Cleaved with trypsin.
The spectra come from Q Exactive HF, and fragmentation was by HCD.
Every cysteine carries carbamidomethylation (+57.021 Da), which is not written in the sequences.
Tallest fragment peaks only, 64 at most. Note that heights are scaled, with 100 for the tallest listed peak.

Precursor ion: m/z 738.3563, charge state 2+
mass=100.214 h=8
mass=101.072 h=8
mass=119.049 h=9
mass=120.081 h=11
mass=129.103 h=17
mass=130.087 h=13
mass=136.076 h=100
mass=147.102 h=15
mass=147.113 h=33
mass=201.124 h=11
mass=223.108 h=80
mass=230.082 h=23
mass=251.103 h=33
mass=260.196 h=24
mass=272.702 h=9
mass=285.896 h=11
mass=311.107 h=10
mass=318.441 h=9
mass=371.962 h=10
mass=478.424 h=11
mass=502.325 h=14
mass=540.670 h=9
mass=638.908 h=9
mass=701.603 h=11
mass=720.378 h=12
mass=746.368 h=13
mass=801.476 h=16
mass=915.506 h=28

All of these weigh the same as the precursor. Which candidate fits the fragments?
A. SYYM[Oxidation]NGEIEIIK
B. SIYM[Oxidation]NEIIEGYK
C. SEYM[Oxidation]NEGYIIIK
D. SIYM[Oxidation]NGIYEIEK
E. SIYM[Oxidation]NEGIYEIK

A fits best. Number of matched b and y ions: 6 for A, 2 for B, 2 for C, 2 for D and 3 for E.

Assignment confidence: firm
Fragment annotation: y1 at 147.113, y2 at 260.196, y4 at 502.325, y7 at 801.476, y8 at 915.506, b2 at 251.103, y1-H2O at 129.103, y1-NH3 at 130.087, a2 at 223.108, internal YM[Oxidation] at 311.107, Imm-Y at 136.076